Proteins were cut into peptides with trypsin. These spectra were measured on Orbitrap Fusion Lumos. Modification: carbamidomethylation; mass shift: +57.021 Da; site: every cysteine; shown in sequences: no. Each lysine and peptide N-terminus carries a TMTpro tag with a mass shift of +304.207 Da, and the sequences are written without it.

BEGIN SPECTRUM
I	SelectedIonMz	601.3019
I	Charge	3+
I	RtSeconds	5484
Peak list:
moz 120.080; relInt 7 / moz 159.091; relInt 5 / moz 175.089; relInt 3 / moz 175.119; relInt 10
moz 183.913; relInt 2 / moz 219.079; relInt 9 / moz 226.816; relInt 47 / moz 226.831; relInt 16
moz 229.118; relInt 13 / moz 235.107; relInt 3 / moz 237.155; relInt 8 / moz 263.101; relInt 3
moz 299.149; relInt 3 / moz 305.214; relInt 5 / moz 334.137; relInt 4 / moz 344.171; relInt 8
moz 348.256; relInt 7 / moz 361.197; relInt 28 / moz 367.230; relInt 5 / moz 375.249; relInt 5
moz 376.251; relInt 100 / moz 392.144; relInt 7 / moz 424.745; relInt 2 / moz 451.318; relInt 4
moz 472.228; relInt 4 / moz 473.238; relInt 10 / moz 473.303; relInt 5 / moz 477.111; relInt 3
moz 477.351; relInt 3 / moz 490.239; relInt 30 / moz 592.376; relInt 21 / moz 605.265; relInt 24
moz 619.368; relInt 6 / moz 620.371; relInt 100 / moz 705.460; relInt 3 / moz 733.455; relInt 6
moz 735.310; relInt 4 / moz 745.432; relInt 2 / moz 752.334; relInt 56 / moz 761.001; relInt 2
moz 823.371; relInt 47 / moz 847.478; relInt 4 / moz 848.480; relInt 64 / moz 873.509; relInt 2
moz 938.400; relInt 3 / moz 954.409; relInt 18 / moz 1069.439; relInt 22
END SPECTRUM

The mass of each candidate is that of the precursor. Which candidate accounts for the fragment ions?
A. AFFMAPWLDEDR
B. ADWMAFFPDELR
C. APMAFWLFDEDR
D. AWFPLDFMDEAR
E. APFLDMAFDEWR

E, APFLDMAFDEWR.

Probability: 0.99
Fragment ions: 120.080 imm. F | 159.091 imm. W | 175.119 y1 | 229.118 int(LD) | 235.107 int(FD-28) | 263.101 int(FD) | 305.214 intact tag | 334.137 int(AFD) | 344.171 y2-17 | 348.256 a1 | 361.197 y2 | 376.251 b1 | 392.144 int(FDE) | 472.228 y3-18 | 473.238 int(PFLD) | 473.303 b2 | 490.239 y3 | 592.376 a3 | 605.265 y4 | 620.371 b3 | 705.460 a4 | 733.455 b4 | 735.310 y5-17 | 752.334 y5 | 823.371 y6 | 848.480 b5 | 954.409 y7 | 1069.439 y8